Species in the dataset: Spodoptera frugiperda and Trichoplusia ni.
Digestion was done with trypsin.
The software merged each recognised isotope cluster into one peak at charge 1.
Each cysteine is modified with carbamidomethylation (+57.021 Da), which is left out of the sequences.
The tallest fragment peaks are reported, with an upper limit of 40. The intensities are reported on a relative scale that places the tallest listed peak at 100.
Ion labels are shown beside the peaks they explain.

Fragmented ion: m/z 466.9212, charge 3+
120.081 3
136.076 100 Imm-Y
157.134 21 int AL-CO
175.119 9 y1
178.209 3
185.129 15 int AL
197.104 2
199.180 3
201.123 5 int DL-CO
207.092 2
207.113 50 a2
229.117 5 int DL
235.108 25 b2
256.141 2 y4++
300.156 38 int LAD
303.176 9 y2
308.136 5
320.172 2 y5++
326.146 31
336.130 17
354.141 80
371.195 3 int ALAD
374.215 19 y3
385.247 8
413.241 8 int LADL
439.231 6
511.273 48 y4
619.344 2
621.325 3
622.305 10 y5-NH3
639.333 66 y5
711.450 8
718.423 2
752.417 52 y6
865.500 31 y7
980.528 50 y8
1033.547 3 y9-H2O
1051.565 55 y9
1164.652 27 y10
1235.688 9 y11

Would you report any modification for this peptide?
No, nothing to report.

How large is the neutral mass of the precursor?
It comes to 1397.742 Da, via (m/z − 1.00728) × 3.

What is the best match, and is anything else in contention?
{"YALADLLQHAQR": "99%"}

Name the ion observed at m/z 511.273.
The peak at m/z 511.273 is the ion y4, which here means the last 4 residues (HAQR), charge 1+.

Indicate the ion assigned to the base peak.
The ion Imm-Y gives the peak at m/z 136.076; it corresponds to the immonium ion of tyrosine.

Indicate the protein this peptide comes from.
mitogen-activated protein kinase kinase kinase (LOC113497144, A0A7E5VVH1, Trichoplusia ni), residues 1294 to 1305.

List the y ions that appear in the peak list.
y1, y2, y3, y4, y5, y6, y7, y8, y9, y10 and y11.